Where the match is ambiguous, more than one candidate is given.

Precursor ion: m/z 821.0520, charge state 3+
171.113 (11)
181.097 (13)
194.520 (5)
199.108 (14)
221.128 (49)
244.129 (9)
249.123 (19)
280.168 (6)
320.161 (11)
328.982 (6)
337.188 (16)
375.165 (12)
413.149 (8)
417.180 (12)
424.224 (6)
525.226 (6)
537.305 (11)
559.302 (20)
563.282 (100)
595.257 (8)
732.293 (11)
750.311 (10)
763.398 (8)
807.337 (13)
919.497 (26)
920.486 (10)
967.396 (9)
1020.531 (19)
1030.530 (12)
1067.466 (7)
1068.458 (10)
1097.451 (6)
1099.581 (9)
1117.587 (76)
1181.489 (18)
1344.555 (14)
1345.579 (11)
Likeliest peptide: TFEGPM(+15.99)AGPYNYPTVGSIPEW(+3.99)K (good, 85%)
Modified residues: oxidation on M6 and oxidation to kynurenine on W21; Precursor mass error: +1.4 ppm; Intensity explained: 81%; Backbone bonds with an ion: 11 of 21; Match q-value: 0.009; From protein: Uncharacterized protein (RvY_14811-1, A0A1D1VWA5); Residues: 35-56; Taxon: Ramazzottius varieornatus
Assigned peaks: 171.11 internal-PT-CO, 181.10 internal-PT-H2O, 199.11 internal-PT, 221.13 a2, 244.13 internal-VGS, 249.12 b2, 320.16 y2-NH3, 337.19 y2, 375.17 internal-PYN, 417.18 b4-H2O, 559.30 y10++, 563.28 y4, 732.29 b7-H2O, 750.31 b7, 763.40 y6, 807.34 b8, 919.50 y8, 1020.53 y9, 1067.47 b10, 1099.58 y10-H2O, 1117.59 y10, 1181.49 b11, 1344.56 b12

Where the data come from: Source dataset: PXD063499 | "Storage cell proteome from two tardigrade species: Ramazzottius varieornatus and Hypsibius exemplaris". Species listed for the study: Ramazzottius varieornatus and Hypsibius exemplaris. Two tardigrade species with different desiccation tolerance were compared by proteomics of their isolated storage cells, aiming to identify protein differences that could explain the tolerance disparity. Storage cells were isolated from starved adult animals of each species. Conditions of this sample: material: storage cells; treatment: starved 48 h. The protein sample was treated with trypsin for digestion. Mass spectrometer Orbitrap Exploris 480, fragmentation HCD.